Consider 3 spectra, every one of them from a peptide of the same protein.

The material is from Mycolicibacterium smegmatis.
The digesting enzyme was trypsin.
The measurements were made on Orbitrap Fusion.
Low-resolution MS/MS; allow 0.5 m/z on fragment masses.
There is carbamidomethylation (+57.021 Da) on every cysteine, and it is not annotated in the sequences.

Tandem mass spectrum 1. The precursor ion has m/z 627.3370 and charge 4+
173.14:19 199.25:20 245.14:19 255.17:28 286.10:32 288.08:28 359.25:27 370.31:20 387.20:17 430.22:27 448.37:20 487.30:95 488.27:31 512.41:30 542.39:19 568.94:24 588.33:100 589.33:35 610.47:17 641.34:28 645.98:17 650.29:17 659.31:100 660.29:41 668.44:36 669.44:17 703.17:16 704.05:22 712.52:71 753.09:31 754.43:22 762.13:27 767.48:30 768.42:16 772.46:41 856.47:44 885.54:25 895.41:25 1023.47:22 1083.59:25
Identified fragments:
| m/z | ion |
|---|---|
| 359.25 | y3 +SPR |
| 430.22 | y4 +A |
| 487.30 | y5 +G |
| 588.33 | y6 +T |
| 659.31 | y7 +A |
| 772.46 | y8 +I |
| 387.20 | y8++ |
| 885.54 | y9 +L |
| 1083.59 | y11 +VV |
| 542.39 | y11++ |
| 668.44 | b7 |
| 767.48 | b8 +V |
| 895.41 | b9 +Q |
| 448.37 | b9++ |
| 1023.47 | b10 +Q |
| 512.41 | b10++ |
| 568.94 | b11++ +L |
| 712.52 | b14++ +TAD |
| 762.13 | b15++ +V |
| 255.17 | y2-NH3 |
| 641.34 | y7-H2O |
| 754.43 | y8-H2O |
| 650.29 | b7-H2O |
| 610.47 | b12-H2O++ |
| 645.98 | b13-H2O++ |
| 753.09 | b15-H2O++ |
| 173.14 | a2 |
| 488.27 | y5 13C |
| 589.33 | y6 13C |
| 660.29 | y7 13C |
| 669.44 | b7 13C |
| 768.42 | b8 13C |
Best match: VTGHDGTVQQLTADVVLIATGASPR
Probability: 0.99

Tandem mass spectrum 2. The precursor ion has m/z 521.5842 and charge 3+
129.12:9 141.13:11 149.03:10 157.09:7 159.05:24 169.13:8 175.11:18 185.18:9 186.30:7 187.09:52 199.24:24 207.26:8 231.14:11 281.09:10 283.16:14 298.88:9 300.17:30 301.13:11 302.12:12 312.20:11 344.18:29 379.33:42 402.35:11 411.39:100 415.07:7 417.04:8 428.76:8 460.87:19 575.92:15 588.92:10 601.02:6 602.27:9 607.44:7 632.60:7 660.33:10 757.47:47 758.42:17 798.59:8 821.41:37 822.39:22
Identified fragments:
| m/z | ion |
|---|---|
| 175.11 | y1 +R |
| 312.20 | y2 +H |
| 821.41 | y7 |
| 411.39 | y7++ |
| 460.87 | y8++ +V |
| 575.92 | y10++ +DD |
| 632.60 | y11++ +I |
| 187.09 | b2 +GE |
| 300.17 | b3 +L |
| 207.26 | b4++ +I |
| 169.13 | b2-H2O |
| 159.05 | a2 |
| 822.39 | y7 13C |
Best match: GELIDDVPGM(ox)AHHR
Probability: 0.99

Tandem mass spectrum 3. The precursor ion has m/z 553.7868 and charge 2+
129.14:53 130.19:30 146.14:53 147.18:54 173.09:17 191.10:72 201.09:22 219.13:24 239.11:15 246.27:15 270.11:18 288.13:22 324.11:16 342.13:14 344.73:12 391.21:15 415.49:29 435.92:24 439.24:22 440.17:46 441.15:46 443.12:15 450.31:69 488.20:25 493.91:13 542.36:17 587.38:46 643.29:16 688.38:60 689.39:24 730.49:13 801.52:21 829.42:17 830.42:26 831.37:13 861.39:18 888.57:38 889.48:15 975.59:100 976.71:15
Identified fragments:
| m/z | ion |
|---|---|
| 147.18 | y1 +K |
| 246.27 | y2 +V |
| 450.31 | y4 +GF |
| 587.38 | y5 +H |
| 688.38 | y6 +T |
| 344.73 | y6++ |
| 801.52 | y7 +L |
| 888.57 | y8 +S |
| 975.59 | y9 +S |
| 219.13 | b2 +MS |
| 861.39 | b8 |
| 129.14 | y1-H2O |
| 435.92 | y8-H2O++ |
| 201.09 | b2-H2O |
| 288.13 | b3-H2O |
| 191.10 | a2 |
| 391.21 | a4 |
| 689.39 | y6 13C |
| 889.48 | y8 13C |
| 976.71 | y9 13C |
Best match: MSSLTHGFVK
Probability: 0.99

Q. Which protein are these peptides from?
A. NAD(P)H dehydrogenase (quinone) (MSMEG_1735, A0QT69).

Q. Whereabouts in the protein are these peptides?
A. GELIDDVPGMAHHR (117-130), VTGHDGTVQQLTADVVLIATGASPR (133-157), MSSLTHGFVK (394-403).

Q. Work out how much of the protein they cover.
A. covered=49; length=471 residues; coverage=10%